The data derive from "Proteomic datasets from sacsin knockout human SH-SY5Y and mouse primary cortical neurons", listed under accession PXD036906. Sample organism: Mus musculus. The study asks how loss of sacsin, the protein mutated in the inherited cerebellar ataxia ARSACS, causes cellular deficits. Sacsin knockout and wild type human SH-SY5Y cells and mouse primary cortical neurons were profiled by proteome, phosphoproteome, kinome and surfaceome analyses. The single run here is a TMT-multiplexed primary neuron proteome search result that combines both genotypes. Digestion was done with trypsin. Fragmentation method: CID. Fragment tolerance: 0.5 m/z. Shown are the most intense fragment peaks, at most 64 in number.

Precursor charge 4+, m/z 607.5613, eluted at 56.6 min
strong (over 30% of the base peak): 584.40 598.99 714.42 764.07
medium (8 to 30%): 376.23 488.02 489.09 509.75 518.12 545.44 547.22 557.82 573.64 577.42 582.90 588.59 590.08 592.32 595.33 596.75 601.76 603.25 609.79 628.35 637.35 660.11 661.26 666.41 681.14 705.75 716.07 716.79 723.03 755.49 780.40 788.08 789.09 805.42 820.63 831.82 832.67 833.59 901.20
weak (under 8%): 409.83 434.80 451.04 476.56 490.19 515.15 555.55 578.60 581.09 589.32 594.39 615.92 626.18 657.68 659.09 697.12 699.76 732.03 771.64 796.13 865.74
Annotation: 515.15 y8^2; 518.12 y4; 588.59 y9^2; 626.18 b9^2; 660.11 b4; 661.26 b4 isotope; 681.14 y5; 699.76 b10^2; 714.42 y11^2; 764.07 y12^2; 805.42 b12^2
Top hit: [TMT6plex]-LSDDQIVNHFPNHYELTR, near certain
PTMs: a TMT 6/10/11-plex tag on the N-terminus; Monoisotopic mass: 2426.2182 Da; Bond coverage: 8 of 17; Taxon: Mus musculus; Precursor neutral mass: 2426.216 Da; Residues whose order the peaks leave open: L1-D4, Q5-I6, N8-H9, P11-N12, E15-R18